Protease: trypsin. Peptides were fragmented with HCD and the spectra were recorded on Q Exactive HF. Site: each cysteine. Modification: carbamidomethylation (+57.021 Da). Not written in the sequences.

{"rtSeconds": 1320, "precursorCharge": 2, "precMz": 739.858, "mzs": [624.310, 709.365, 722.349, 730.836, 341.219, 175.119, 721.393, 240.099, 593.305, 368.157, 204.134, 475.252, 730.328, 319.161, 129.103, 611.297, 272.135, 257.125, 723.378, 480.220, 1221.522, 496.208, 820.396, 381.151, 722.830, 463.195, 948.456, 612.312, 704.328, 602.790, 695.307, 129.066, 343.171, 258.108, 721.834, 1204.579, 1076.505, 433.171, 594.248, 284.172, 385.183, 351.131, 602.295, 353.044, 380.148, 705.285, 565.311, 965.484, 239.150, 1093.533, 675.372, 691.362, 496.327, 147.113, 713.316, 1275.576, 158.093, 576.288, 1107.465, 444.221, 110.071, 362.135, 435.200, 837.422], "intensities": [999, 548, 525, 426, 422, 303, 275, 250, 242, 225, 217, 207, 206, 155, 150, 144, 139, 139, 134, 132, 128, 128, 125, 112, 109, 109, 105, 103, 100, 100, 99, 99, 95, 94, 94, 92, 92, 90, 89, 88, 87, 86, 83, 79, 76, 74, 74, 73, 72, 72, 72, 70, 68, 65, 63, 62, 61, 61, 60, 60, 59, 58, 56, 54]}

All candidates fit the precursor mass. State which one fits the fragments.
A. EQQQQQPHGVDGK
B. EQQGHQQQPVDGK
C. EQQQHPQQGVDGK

A; EQQQQQPHGVDGK. The counts of b and y ions that match are 12 for A, 7 for B and 9 for C.

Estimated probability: 99%
Ions assigned: immonium H (110.071), y1-H2O (129.103), y1 (147.113), y2 (204.134), b2-H2O (240.099), b2 (258.108), y3 (319.161), b3-H2O (368.157), internal QQQ (385.183), y5 (475.252), b4-H2O (496.208), y11-H2O++ (602.295), y11-NH3++ (602.790), y11++ (611.297), y6 (612.312), y7-H2O (691.362), y7 (709.365), precursor-H2O++ (730.836), y8-NH3 (820.396), y8 (837.422), y9-NH3 (948.456), y9 (965.484), y10-NH3 (1076.505), y10 (1093.533), y11-NH3 (1204.579), b11 (1275.576)